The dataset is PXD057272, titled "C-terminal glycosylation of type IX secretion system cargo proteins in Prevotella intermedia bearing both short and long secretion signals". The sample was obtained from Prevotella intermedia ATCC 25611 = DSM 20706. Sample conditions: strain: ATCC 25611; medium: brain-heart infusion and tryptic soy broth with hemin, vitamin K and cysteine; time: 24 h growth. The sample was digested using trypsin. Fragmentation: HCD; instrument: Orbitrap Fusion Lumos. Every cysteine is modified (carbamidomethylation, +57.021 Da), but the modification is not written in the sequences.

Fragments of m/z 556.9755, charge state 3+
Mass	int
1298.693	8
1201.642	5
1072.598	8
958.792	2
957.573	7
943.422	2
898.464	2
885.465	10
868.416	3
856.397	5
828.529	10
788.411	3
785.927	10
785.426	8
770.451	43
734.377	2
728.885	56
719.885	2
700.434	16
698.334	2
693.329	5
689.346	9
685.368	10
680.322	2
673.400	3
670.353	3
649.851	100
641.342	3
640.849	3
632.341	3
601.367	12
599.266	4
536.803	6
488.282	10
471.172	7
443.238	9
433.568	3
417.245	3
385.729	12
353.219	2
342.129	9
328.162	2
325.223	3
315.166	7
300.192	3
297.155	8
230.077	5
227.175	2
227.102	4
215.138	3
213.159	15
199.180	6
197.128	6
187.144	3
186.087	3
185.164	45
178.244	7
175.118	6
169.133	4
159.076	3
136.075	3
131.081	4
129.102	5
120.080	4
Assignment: VLSAPEDEKVIAE(me)VR (probable, 90%)
Chemical formula: C73H125N19O25
Theoretical neutral mass: 1667.9094 Da
Precursor mass error: -2.8 ppm
Cleavages seen: 13 of 14
Residues the ladder does not order: E13-V14
Explained peaks: {"649.851": "y11^2", "728.885": "y13^2", "185.164": "a2", "700.434": "y6", "213.159": "b2", "601.367": "y5", "785.927": "y14^2 13C", "488.282": "y4", "685.368": "y12^2", "828.529": "y7", "342.129": "internal-PED", "785.426": "y14^2", "1298.693": "y11", "1072.598": "y9", "957.573": "y8", "471.172": "internal-PEDE", "175.118": "y1", "536.803": "y9^2", "1201.642": "y10", "227.102": "internal-PE", "599.266": "internal-PEDEK", "131.081": "internal-SA-CO", "300.192": "b3", "417.245": "y3", "640.849": "y11-H2O^2", "159.076": "internal-SA", "641.342": "y11-NH3^2", "353.219": "b4-H2O", "698.334": "internal-PEDEKV", "719.885": "y13-H2O^2"}